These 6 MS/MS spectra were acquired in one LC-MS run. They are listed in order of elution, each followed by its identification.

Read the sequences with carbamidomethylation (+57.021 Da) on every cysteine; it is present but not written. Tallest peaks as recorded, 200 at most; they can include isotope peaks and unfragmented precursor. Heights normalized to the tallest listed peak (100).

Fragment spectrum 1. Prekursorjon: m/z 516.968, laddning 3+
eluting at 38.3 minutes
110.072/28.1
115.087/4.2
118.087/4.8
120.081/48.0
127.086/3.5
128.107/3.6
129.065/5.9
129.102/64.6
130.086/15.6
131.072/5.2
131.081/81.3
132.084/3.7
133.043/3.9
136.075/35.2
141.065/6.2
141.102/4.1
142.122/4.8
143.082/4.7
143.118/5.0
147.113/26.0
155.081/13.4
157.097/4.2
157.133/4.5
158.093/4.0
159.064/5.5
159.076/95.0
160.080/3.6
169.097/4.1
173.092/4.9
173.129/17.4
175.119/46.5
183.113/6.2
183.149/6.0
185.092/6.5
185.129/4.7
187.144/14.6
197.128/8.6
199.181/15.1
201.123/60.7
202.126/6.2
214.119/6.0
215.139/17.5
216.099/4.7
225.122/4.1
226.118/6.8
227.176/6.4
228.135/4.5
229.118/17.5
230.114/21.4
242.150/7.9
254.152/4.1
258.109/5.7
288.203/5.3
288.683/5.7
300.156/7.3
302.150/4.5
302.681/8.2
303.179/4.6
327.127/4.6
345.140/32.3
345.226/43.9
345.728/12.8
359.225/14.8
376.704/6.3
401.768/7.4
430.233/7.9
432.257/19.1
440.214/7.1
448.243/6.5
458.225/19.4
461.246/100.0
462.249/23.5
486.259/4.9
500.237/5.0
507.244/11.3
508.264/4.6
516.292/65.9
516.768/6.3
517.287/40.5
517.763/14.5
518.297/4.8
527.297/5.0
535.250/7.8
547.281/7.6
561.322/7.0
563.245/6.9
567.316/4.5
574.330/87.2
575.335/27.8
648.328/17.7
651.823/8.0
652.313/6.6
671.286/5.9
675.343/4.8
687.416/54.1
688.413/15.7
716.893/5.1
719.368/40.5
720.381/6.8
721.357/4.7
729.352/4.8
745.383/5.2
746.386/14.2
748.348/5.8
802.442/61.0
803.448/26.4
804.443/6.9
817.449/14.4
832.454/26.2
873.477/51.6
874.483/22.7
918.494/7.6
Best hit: HGKAPILIATDVASR
Assignment confidence: 90%
Not ruled out: none in contention
Chemical formula: C68H117N21O20 | Observed mass: 1547.882 Da
Identified fragments: immonium H (110.072), y1-NH3 (158.093), y1 (175.119), b6 2+ (302.681), b7 2+ (359.225), y4 (432.257), y5 (547.281), y6 (648.328), y7 (719.368), y8 (832.454)
Probably mixed in: SAADLISQAR [z=2] - b2 (159.076), b3 (230.114), b4 (345.140), b5 (458.225), y4 (461.246), y5 (574.330), y6 (687.416), y7 (802.442), y8 (873.477)

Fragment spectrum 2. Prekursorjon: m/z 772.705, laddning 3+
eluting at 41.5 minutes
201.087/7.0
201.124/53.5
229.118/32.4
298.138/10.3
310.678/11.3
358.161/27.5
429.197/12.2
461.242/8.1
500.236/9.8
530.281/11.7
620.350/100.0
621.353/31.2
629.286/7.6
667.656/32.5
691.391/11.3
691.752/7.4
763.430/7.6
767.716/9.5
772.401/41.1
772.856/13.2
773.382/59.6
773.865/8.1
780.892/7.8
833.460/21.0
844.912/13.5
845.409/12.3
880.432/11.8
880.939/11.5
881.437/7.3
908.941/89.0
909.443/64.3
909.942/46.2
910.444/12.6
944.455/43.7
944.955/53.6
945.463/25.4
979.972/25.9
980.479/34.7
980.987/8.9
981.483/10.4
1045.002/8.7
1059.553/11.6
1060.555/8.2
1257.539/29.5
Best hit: DLEAAGAERSPCPEAAAPPPGPR
Assignment confidence: 90%
Not ruled out: none in contention
Chemical formula: C97H154N30O34S | Observed mass: 2315.093 Da
Identified fragments: internal-EA (201.087), a2 (201.124), b2 (229.118), internal-PEA (298.138), y6 2+ (310.678), b3 (358.161), b4 (429.197), b5 (500.236), y11 2+ (530.281), y6 (620.350), y6 M+1 (621.353), b12 2+ (629.286), y7 (691.391), y9 (833.460), y16 2+ (844.912), y16 2+ M+1 (845.409), y17 2+ (880.432), y17 2+ M+1 (880.939), y17 2+ M+2 (881.437), y18 2+ (908.941), y18 2+ M+1 (909.443), y18 2+ M+2 (909.942), y18 2+ M+3 (910.444), y19 2+ (944.455), y19 2+ M+1 (944.955), y19 2+ M+2 (945.463), y20 2+ (979.972), y20 2+ M+1 (980.479), y20 2+ M+2 (980.987), y20 2+ M+3 (981.483), y11 (1059.553), y11 M+1 (1060.555), b12 (1257.539)

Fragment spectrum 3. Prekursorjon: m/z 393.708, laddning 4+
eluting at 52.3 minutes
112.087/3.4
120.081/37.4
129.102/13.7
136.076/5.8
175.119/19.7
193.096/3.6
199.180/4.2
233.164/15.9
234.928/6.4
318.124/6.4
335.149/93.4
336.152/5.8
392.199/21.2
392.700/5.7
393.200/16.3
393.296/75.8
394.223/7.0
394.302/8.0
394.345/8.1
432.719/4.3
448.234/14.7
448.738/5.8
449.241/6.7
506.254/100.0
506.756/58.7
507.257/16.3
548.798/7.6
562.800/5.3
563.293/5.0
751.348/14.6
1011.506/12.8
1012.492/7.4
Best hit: FLNRHDLDLICR
Assignment confidence: 90%
Not ruled out: none in contention
Chemical formula: C68H110N22O19S | Observed mass: 1570.803 Da
Identified fragments: immonium R-NH3 (112.087), immonium F (120.081), y1 (175.119), a2 (233.164), y2-NH3 (318.124), y2 (335.149), y2 M+1 (336.152), y3 (448.234), y3 M+1 (449.241), b8 2+ (506.254), b8 2+ M+1 (506.756), b8 2+ M+2 (507.257), b9 2+ (562.800), b8 (1011.506)

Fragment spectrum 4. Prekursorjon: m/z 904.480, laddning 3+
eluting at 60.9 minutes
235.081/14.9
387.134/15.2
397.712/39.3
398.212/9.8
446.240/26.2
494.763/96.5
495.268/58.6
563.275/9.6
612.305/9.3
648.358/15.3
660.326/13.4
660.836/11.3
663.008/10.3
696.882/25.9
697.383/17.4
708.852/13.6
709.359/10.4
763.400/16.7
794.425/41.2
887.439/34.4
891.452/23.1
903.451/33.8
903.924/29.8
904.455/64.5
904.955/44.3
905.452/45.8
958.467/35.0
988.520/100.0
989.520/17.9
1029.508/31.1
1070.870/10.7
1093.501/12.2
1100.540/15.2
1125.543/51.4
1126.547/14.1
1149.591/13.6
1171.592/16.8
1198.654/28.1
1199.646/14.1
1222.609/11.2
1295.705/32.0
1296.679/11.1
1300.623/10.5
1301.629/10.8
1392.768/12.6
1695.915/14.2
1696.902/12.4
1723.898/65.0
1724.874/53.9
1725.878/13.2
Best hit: AGWVDNTRPQPPPPPLPPPPEAQPR
Assignment confidence: 90%
Not ruled out: none in contention
Chemical formula: C124H187N35O34 | Observed mass: 2710.418 Da
Identified fragments: y7 2+ (397.712), y7 2+ M+1 (398.212), y8 2+ (446.240), y9 2+ (494.763), y9 2+ M+1 (495.268), b10 2+ (563.275), y12 2+ (648.358), b12 2+ (660.326), y13 2+ (696.882), y13 2+ M+1 (697.383), b13 2+ (708.852), b13 2+ M+1 (709.359), y7 (794.425), y8 (891.452), y9 (988.520), y9 M+1 (989.520), b10 (1125.543), b10 M+1 (1126.547), y21 2+ (1149.591), y11 (1198.654), b11 (1222.609), y12 (1295.705), b12-H2O (1301.629), y13 (1392.768), b16 (1723.898)

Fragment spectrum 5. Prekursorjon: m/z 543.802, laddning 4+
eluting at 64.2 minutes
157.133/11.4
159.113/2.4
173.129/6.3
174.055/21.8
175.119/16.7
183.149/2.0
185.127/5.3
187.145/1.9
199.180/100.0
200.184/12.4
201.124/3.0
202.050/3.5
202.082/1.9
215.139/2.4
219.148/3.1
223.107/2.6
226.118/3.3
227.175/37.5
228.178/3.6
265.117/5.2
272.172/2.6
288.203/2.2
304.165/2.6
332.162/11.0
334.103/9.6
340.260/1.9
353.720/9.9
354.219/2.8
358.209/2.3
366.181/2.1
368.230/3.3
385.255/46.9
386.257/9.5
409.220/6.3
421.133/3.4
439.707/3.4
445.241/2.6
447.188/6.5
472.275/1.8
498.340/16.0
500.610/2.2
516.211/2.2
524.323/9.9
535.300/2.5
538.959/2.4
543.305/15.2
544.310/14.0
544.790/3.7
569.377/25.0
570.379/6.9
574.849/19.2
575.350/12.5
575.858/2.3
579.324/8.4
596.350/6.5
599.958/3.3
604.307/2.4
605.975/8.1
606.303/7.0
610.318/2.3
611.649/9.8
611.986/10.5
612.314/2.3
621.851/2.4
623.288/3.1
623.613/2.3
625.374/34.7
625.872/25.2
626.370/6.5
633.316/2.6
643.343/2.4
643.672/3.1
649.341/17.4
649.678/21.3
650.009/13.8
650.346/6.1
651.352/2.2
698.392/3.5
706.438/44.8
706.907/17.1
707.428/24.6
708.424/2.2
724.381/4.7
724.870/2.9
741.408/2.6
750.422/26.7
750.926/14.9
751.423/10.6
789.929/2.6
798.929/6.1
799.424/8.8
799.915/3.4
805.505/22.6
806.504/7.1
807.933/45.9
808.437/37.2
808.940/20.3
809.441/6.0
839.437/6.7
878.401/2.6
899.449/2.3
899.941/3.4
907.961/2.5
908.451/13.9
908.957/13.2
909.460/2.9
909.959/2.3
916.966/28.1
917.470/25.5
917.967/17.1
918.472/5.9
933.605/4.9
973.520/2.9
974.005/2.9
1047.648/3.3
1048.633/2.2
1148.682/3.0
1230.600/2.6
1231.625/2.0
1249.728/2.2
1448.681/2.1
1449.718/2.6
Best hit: LIIWDSYTTNKMHAIPLR
Assignment confidence: 90%
Not ruled out: none in contention
Chemical formula: C100H158N26O26S | Observed mass: 2171.179 Da
Identified fragments: internal-AI-CO (157.133), y1 (175.119), internal-AI (185.127), a2 (199.180), a2 M+1 (200.184), b2 (227.175), b2 M+1 (228.178), internal-YT (265.117), y2 (288.203), b3 (340.260), y6 2+ (353.720), y6 2+ M+1 (354.219), y3-NH3 (368.230), y3 (385.255), y3 M+1 (386.257), internal-TTNK (445.241), y4 (498.340), y5 (569.377), y5 M+1 (570.379), y15 3+ (611.649), y15 3+ M+1 (611.986), y16 3+ (649.341), y16 3+ M+1 (649.678), y16 3+ M+2 (650.009), y16 3+ M+3 (650.346), y6 (706.438), b12-H2O 2+ (724.870), y15-H2O 2+ (907.961), y15-NH3 2+ (908.451), y15-NH3 2+ M+1 (908.957), y15-NH3 2+ M+2 (909.460), y15-NH3 2+ M+3 (909.959), y15 2+ (916.966), y15 2+ M+1 (917.470), y15 2+ M+2 (917.967), y15 2+ M+3 (918.472), b12-NH3 (1449.718)

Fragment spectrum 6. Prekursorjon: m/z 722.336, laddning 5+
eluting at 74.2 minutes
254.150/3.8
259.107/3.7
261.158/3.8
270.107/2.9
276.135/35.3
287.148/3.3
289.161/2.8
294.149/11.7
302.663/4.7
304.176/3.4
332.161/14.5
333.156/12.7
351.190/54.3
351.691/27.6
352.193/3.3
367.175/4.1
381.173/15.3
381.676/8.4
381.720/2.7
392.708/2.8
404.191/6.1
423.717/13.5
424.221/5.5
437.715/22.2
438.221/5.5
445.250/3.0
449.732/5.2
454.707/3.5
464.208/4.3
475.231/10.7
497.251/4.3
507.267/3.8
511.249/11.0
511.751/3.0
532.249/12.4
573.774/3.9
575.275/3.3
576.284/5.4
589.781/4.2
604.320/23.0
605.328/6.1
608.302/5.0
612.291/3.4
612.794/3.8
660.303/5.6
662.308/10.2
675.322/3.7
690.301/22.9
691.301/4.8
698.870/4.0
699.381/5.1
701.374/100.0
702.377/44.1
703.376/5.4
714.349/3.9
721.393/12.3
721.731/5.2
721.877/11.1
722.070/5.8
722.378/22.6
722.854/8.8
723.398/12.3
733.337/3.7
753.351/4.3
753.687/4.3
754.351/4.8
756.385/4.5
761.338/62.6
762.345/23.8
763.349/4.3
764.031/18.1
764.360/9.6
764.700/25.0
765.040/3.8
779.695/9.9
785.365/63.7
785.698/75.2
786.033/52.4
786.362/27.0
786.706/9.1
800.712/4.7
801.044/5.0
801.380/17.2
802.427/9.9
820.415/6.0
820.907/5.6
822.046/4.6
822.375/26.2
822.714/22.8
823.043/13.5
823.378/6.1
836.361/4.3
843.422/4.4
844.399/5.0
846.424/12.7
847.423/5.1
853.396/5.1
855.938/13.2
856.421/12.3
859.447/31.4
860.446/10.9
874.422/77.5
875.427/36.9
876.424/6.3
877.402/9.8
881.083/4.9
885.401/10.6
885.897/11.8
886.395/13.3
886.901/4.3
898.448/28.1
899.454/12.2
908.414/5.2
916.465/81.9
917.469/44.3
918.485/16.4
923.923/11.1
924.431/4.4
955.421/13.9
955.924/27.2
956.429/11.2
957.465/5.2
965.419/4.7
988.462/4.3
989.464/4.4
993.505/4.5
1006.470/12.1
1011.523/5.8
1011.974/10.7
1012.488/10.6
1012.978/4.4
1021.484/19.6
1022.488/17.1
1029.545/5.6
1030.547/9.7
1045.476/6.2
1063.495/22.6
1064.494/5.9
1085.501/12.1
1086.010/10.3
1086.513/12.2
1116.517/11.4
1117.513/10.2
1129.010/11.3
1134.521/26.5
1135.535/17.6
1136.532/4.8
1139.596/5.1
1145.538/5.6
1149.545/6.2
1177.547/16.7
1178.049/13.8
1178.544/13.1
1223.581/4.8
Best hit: FRCPEALFQPCFLGMESCGIHETTFNSIMK
Assignment confidence: 90%
Not ruled out: none in contention
Chemical formula: C158H239N41O46S5 | Observed mass: 3606.644 Da
Identified fragments: b2-NH3 (287.148), b2 (304.176), internal-SIM (332.161), b6 2+ (381.173), b6 2+ M+1 (381.676), b7 2+ (437.715), b7 2+ M+1 (438.221), b3 (464.208), b8 2+ (511.249), b8 2+ M+1 (511.751), b9 2+ (575.275), a5 (662.308), b5 (690.301), b5 M+1 (691.301), b6 (761.338), b6 M+1 (762.345), b6 M+2 (763.349), a7 (846.424), a7 M+1 (847.423), b14-H2O 2+ (853.396), b7 (874.422), b7 M+1 (875.427), b7 M+2 (876.424), y15 2+ (877.402), b8 (1021.484), b8 M+1 (1022.488), b9 (1149.545)
Probably mixed in: FGQAATMEGIGAIGGTPPAFNR [z=3] - y2 (289.161), b3 (333.156), b4 (404.191), b5 (475.231), y4 (507.267), y5 (604.320), y6 (701.374), b8 (836.361), y9 (916.465), b10 (1006.470), y10 (1029.545), b12 (1134.521)

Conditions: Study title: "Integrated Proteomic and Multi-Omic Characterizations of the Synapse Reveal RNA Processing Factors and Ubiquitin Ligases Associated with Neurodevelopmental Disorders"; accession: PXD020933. Organisms in this study: Homo sapiens and Mus musculus. Sample details: material: fetal cortex; time: third trimester; extract: postsynaptic density fraction. Protease: trypsin. The instrument was Q Exactive, and the fragmentation method was HCD.